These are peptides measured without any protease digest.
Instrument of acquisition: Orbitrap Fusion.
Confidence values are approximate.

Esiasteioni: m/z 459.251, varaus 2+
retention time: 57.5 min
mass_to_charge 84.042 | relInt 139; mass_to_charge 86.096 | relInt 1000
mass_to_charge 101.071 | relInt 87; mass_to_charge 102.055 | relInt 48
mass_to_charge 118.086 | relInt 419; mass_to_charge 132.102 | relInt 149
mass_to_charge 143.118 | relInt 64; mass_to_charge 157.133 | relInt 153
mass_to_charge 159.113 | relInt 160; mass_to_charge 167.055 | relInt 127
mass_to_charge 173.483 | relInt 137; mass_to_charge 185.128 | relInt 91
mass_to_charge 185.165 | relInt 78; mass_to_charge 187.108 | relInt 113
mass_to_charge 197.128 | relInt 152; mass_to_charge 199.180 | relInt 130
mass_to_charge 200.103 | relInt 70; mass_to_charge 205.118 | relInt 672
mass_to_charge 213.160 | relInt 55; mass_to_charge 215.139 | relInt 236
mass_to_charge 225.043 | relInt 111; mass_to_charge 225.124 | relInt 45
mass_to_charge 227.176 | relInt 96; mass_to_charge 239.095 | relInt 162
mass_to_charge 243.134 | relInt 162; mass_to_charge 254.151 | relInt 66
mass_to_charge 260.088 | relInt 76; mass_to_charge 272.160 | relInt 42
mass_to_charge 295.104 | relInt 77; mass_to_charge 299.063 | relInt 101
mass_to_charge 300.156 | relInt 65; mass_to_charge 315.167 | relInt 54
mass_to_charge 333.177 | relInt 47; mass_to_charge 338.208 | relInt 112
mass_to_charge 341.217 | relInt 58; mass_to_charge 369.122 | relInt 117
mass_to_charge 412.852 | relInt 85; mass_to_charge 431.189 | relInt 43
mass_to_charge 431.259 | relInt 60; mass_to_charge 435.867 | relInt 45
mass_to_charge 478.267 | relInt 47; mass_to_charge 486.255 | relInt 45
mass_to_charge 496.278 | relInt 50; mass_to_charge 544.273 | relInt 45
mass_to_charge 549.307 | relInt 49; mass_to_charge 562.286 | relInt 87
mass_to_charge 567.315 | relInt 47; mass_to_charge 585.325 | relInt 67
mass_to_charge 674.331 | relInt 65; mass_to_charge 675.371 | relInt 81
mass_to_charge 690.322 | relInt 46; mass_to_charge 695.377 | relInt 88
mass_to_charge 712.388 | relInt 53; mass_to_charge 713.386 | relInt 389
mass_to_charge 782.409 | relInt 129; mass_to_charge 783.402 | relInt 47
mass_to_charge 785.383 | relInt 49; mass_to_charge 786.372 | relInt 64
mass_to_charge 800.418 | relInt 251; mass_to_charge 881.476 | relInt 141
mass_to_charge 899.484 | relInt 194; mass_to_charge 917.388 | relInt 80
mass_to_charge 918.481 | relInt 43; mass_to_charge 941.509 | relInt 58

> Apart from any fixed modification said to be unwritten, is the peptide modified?
Nope.

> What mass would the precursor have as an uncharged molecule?
916.487 Da, calculated as (m/z − 1.00728) × 2.

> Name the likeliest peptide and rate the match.
EILGTAQSV
P(correct): 99%
Other possibilities: -

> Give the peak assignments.
L/I immonium at 86.096; y2 at 205.118; y1 at 118.086; b7 at 713.386; b8 at 800.418; a2 at 215.139; b2 at 243.134; internal IL-CO at 199.180; b8-H2O at 782.409; y2-H2O at 187.108; b3-H2O at 338.208; internal IL at 227.176; b7-H2O at 695.377; y6 at 562.286; Q immonium at 101.071; y7 at 675.371; internal AQ at 200.103; b6 at 585.325; internal LGT-H2O at 254.151; y3-H2O at 315.167; b5-H2O at 496.278; a1 at 102.055; b8-NH3 at 783.402; b6-H2O at 567.315; y3 at 333.177; y6-H2O at 544.273; b2-H2O at 225.124; internal LGT at 272.160

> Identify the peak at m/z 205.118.
mz=205.118; ion=y2; description=the last 2 residues (SV), charge 1+

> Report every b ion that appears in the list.
b2, b6, b7 and b8.

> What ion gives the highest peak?
The m/z 86.096 peak is L/I immonium, meaning the immonium ion of leucine or isoleucine.